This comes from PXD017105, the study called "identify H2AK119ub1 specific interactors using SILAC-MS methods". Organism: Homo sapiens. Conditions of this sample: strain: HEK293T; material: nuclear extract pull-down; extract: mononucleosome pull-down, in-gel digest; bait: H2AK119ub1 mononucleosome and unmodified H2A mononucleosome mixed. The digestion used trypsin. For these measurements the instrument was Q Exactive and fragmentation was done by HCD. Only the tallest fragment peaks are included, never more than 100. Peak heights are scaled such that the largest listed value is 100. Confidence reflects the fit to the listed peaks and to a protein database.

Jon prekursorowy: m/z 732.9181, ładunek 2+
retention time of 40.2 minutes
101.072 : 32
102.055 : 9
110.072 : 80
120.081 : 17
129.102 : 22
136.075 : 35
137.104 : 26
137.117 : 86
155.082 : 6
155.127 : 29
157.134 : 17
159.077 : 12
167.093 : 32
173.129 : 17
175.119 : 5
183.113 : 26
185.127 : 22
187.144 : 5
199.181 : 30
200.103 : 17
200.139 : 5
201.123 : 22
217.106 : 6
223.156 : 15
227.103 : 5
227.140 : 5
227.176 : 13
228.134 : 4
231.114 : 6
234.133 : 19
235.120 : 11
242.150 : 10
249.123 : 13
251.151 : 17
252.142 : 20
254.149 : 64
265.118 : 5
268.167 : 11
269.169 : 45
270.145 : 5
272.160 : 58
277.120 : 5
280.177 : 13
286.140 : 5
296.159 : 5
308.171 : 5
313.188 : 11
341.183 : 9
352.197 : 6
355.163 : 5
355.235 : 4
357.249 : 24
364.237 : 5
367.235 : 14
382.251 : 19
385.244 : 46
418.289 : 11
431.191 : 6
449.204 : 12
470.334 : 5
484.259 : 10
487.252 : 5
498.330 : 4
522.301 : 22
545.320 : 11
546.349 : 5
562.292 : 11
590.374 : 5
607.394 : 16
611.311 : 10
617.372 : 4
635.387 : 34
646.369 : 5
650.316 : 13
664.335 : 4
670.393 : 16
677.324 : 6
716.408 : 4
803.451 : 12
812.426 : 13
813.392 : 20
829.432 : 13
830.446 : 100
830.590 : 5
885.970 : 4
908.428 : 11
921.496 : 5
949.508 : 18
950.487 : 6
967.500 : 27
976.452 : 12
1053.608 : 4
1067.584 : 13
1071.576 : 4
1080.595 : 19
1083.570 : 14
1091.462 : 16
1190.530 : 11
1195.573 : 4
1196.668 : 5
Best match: ISAILHPSTYLNK[Label:13C(6)15N(2)], probability 99%
Cleavages seen: 10 of 12
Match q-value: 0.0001
From protein: WD repeat-containing protein 36 (WDR36, Q8NI36)
Protein's organism: Homo sapiens
What each peak is: 155.127 is y1+, 269.169 is y2+, 382.251 is y3+, 545.320 is y4+, 646.369 is y5+, 830.446 is y7+, 967.500 is y8+, 484.259 is y8++, 1080.595 is y9+, 201.123 is b2+, 272.160 is b3+, 385.244 is b4+, 498.330 is b5+, 635.387 is b6+, 1083.570 is b10+, 1196.668 is b11+, 137.117 is y1-H2O+, 252.142 is y2-NH3+, 812.426 is y7-H2O+, 949.508 is y8-H2O+, 950.487 is y8-NH3+, 183.113 is b2-H2O+, 254.149 is b3-H2O+, 367.235 is b4-H2O+, 617.372 is b6-H2O+, 173.129 is a2+, 357.249 is a4+, 470.334 is a5+, 607.394 is a6+, 157.134 is int AI-CO, 159.077 is int SA, 185.127 is int AI, 199.181 is int IL-CO, 200.139 is int LN-CO, 223.156 is int LH-CO, 227.176 is int IL, 228.134 is int LN, 235.120 is int HP, 251.151 is int LH, 265.118 is int TY, 286.140 is int PST, 364.237 is int ILH, 449.204 is int PSTY, 110.072 is H immonium, 136.075 is Y immonium